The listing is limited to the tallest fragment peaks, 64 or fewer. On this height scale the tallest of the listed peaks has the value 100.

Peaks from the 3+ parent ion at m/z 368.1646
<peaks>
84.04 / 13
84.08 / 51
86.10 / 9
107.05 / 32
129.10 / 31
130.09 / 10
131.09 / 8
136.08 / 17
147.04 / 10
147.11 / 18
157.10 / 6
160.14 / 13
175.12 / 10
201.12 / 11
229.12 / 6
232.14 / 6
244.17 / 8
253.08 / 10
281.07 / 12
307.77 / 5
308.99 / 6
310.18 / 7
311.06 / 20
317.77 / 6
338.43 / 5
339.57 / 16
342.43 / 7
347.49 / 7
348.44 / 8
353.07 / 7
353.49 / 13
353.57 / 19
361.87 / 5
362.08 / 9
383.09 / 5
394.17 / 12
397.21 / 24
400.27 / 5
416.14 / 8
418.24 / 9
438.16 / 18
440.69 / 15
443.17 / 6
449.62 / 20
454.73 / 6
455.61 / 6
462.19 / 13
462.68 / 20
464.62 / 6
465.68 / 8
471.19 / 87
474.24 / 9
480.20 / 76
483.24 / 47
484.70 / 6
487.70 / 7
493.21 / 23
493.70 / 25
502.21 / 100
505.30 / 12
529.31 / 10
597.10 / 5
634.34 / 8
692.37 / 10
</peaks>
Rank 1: VGDTYERPK + a calcium ion in place of two protons (+37.947 Da) (site open)
ID confidence: 0.90
Taxon: Homo sapiens; Observed mass: 1101.472 Da
Ions assigned:
84.04 E-H2O immonium
84.08 K-NH3 immonium
129.10 a2
130.09 y1-NH3
136.08 Y immonium
147.11 y1
157.10 b2
244.17 y2
397.21 y6++
400.27 y3
493.21 y8-H2O++
493.70 y8-H2O++ 13C
502.21 y8++
529.31 y4
692.37 y5

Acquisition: Derived from Homo sapiens. Proteolysis: trypsin. The fragmentation method was HCD.